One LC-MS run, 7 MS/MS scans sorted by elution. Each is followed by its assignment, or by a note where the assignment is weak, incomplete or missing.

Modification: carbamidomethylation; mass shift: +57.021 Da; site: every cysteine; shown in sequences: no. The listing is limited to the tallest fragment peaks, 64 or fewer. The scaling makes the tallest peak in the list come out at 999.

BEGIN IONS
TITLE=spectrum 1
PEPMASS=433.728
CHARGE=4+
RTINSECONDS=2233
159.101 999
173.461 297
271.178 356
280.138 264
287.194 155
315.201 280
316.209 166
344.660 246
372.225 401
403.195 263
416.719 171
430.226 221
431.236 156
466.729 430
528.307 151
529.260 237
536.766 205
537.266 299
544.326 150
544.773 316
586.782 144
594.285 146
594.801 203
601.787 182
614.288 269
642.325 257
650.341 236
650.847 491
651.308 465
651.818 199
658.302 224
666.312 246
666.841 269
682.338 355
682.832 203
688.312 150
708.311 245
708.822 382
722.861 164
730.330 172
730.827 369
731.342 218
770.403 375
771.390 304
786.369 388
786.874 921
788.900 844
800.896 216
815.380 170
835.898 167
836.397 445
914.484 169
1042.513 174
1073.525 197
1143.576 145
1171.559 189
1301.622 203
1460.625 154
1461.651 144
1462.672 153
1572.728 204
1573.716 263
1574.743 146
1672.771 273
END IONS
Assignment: no peptide assigned

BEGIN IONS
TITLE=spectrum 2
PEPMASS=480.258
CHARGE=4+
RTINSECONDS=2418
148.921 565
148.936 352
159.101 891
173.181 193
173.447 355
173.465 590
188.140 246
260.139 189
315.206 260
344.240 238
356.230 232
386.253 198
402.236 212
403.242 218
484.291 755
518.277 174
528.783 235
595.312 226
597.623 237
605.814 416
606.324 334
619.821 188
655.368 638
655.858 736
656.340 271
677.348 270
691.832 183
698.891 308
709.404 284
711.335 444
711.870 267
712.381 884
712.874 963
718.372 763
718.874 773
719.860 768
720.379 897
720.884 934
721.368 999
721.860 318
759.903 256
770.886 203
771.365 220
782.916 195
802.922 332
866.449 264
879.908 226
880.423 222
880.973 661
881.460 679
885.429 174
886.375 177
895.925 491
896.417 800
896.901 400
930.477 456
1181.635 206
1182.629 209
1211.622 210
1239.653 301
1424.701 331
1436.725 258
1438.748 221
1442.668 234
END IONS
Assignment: unknown

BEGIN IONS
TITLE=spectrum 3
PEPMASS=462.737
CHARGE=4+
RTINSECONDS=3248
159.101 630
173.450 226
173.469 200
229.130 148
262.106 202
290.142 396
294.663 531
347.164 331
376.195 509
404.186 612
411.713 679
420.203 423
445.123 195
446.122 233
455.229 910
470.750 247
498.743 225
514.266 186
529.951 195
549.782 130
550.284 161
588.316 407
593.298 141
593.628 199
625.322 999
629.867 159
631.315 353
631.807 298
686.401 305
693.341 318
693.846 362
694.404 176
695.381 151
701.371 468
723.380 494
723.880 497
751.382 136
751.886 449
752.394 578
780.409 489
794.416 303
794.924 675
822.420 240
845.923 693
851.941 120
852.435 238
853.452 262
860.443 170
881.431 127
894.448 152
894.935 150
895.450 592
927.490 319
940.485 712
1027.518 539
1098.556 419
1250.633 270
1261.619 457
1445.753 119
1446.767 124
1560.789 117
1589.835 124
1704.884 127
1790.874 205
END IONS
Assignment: no confident match

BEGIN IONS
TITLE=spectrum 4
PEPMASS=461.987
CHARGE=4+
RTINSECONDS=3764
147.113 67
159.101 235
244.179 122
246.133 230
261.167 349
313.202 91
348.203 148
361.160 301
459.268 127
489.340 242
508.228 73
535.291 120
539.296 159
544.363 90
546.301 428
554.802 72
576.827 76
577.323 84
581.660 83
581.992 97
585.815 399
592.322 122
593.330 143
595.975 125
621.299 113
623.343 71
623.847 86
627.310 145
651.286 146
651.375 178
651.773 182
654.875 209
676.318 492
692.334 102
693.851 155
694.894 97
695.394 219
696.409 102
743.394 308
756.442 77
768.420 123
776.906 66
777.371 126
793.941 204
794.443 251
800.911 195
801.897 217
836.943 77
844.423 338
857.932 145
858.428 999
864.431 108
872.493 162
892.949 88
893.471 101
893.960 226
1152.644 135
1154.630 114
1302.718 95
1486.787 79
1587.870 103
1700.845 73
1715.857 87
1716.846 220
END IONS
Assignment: no peptide assigned

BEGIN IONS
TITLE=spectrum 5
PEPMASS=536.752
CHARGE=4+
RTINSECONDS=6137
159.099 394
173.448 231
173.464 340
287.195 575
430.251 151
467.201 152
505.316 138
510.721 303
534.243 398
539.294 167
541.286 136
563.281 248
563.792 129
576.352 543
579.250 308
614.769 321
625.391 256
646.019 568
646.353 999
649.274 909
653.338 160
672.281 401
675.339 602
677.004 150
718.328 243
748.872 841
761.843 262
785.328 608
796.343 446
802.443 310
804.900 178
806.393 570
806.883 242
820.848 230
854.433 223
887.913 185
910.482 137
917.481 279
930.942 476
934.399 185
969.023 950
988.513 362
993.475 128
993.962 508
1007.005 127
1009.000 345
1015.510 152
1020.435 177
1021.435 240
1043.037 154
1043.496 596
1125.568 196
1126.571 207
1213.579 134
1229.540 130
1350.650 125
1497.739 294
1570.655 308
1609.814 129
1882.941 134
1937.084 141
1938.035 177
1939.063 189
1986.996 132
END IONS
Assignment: no confident match

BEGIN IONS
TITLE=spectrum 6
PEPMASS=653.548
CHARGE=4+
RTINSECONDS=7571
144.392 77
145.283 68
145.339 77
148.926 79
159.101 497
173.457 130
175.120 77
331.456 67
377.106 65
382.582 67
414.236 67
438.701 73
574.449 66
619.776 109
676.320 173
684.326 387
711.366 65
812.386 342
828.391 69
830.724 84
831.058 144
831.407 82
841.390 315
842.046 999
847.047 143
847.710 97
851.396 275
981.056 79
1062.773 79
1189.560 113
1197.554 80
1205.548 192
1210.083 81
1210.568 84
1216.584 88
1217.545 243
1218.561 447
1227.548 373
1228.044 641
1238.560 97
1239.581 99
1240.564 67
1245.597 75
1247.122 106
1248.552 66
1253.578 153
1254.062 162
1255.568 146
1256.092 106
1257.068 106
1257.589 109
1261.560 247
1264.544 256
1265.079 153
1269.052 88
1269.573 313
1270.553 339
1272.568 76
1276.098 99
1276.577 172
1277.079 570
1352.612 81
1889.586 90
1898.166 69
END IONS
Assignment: unknown

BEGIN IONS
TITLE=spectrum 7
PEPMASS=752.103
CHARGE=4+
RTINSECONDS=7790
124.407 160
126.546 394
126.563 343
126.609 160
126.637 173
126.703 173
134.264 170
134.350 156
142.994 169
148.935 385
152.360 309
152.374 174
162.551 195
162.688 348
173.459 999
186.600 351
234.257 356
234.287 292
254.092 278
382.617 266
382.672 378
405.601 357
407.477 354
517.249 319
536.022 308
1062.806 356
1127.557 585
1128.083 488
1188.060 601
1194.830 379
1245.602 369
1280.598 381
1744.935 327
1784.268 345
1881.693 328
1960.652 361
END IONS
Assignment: no peptide assigned

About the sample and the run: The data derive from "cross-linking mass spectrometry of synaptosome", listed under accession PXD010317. Sampled organism(s): Mus musculus. Cross-linking mass spectrometry with the MS-cleavable cross-linker DSSO was used to map protein-protein interactions and complex architecture in synaptosome and microsome fractions from mouse hippocampus and cerebellum. Each preparation was fractionated by strong cation exchange and the later, higher-charged fractions were analysed by LC-MS. Conditions of this sample: run type: fraction series; strain: C57BL/6; material: cerebellum; extract: synaptosome fraction; treatment: DSSO cross-linking; fraction: SCX fraction 19. Digestion: trypsin. The instrument was LTQ Orbitrap Elite, and the fragmentation method was ETD.